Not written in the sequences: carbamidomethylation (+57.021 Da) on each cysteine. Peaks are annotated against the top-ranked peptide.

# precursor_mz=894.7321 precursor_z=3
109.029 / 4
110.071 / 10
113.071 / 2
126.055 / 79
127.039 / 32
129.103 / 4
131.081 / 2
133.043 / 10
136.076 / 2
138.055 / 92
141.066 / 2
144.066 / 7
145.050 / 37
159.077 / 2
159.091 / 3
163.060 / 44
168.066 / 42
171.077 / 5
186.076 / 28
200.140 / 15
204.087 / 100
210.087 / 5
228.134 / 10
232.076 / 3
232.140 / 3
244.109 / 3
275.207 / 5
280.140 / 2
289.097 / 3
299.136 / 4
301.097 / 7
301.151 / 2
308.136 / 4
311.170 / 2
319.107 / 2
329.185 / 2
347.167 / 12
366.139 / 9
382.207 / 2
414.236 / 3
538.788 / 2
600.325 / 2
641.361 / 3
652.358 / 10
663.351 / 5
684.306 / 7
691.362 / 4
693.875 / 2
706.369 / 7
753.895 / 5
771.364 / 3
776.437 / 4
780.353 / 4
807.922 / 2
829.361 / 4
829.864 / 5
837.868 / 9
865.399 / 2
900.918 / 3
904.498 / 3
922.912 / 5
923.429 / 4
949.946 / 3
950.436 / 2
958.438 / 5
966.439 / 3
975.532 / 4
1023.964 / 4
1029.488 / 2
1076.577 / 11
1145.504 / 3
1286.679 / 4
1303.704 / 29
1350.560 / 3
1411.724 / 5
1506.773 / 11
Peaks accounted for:
* 275.21 = y2 +KK
* 663.35 = y5 +CID
* 776.44 = y6 +I
* 904.50 = y7 +Q
* 975.53 = y8 +A
* 1076.58 = y9 +T
* 538.79 = y9++
* 228.13 = b2 +NI
* 329.19 = b3 +T
* 641.36 = b6 +AQI
* 1029.49 = b9 +CID
* 129.10 = y1-H2O
* 311.17 = b3-H2O
* 382.21 = b4-H2O
* 200.14 = a2
* 138.06 = oxonium HexNAc fragment
* 144.07 = oxonium HexNAc fragment
* 168.07 = oxonium HexNAc-2H2O
* 186.08 = oxonium HexNAc-H2O
* 204.09 = oxonium HexNAc
* 366.14 = oxonium HexHexNAc
* 652.36 = Y0++
* 753.90 = Y1++
* 1303.70 = Y0
* 1506.77 = Y1
* 301.15 = internal-TAQ
* 414.24 = internal-ITAQ
* 133.04 = imm C(cam)
Sequence: N(+1378.48)ITAQICIDKK (high)
Mods: an N-glycan of composition HexNAc2Hex6 on N1 | Monoisotopic mass: 2681.1723 Da | Precursor error: +0.8 ppm | Intensity explained: 53% | Bond coverage: 6 of 10 | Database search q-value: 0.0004 | From protein: Collagen alpha-1(VI) chain (Col6a1, Q04857) | Location: 801-811 | Precursor neutral mass: 2681.174 Da | Order taken from the database: N1-I2, C7-D9

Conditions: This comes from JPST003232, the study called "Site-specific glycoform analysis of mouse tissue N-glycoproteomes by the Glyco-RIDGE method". The material is from Mus musculus. The peptides result from digestion with trypsin. Acquisition instrument: LTQ Orbitrap Velos.